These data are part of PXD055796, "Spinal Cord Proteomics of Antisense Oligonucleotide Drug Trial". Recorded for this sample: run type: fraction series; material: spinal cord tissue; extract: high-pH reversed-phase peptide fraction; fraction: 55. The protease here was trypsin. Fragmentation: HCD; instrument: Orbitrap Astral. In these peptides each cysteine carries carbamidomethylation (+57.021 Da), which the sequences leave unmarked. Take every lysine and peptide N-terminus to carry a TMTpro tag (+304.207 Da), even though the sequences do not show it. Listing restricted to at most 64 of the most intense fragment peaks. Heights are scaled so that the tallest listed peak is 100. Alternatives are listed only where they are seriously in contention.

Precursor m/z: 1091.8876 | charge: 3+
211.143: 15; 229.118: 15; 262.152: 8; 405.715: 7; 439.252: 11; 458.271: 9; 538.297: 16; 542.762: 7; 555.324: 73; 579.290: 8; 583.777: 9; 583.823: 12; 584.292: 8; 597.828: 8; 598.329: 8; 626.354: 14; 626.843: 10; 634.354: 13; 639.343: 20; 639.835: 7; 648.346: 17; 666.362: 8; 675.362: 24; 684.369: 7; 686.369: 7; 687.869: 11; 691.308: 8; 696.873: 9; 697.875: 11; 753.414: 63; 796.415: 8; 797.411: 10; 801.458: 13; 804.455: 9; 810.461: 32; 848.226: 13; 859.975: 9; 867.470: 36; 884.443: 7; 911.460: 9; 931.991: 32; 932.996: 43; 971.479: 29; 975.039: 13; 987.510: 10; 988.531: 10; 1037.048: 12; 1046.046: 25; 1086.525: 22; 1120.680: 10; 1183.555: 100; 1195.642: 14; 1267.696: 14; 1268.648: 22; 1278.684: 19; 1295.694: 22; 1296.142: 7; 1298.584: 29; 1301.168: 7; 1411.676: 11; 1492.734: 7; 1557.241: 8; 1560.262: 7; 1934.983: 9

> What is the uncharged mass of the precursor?
Multiplying (m/z − 1.00728) by 3 gives a neutral mass of 3272.641 Da.

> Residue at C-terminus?
Arginine (R)

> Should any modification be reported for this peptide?
No reportable modification.

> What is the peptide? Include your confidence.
{"RLDDYLNTPLLDEIDPDSAEEPPVSR": "99%"}

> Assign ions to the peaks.
211.14: int. PL, 229.12: int. LD, 262.15: y2, 439.25: int. PLLD, 458.27: y4, 538.30: y5-NH3, 555.32: y5, 583.78: y11-NH3++, 597.83: b7++, 598.33: b7++ isotope, 639.34: b8-H2O++, 639.84: b8-NH3++, 648.35: b8++, 666.36: y6-H2O, 684.37: y6, 687.87: b9-H2O++, 696.87: b9++, 753.41: b10++, 801.46: b11-NH3++, 804.46: b4, 867.47: b12++, 884.44: y8, 931.99: b13++, 971.48: y9, 988.53: b14++, 1037.05: b15-H2O++, 1046.05: b15++, 1086.53: y10, 1183.56: y11, 1267.70: a8, 1278.68: b8-NH3, 1295.69: b8, 1298.58: y12, 1411.68: y13

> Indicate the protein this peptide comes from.
Chloride intracellular channel protein 2 (CLIC2, O15247), residues 145 to 170.

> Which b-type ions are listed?
b4, b7, b8, b9, b10, b12, b13, b14 and b15.